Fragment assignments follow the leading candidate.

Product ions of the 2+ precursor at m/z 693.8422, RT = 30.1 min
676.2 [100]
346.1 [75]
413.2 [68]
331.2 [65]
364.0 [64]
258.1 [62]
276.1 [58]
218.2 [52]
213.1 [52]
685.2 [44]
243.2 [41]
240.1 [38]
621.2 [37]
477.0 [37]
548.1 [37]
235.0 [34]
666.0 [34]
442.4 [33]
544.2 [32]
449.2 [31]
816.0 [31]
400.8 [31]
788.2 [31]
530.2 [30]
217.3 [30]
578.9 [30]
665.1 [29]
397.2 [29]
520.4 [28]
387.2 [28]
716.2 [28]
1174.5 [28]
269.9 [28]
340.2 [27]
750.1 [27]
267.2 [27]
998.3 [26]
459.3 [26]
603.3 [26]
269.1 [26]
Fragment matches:
276.1 → y2 +EK
413.2 → y3 +H
544.2 → y4 +M
788.2 → y6 +LM
459.3 → y7++ +E
1174.5 → y9 +EQ
213.1 → b2 +VI
578.9 → y9-H2O++
685.2 → precursor-H2O++
Proposed peptide: VIEQELMMHEK
How sure: 0.99
Modified residues: none; Molecular formula: C59H99N15O19S2; Theoretical neutral mass: 1385.6683 Da; Explained intensity: 24%; Protein match: Bacillaene synthase decarboxylase PksI (pksI, P40802); Position in protein: 222-232; Order not shown by the fragments: V1-I2, E3-Q4, L6-M7, E10-K11

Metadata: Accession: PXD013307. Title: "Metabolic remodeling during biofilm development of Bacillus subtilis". The sample comes from Bacillus subtilis subsp. subtilis NCIB 3610 = ATCC 6051 = DSM 10. Sample conditions: strain: NCIB 3610; material: pellicle biofilm cells; time: 28 h. Enzyme: trypsin. Fragmentation technique: HCD. The fragment scans are low resolution (about ±0.5 m/z).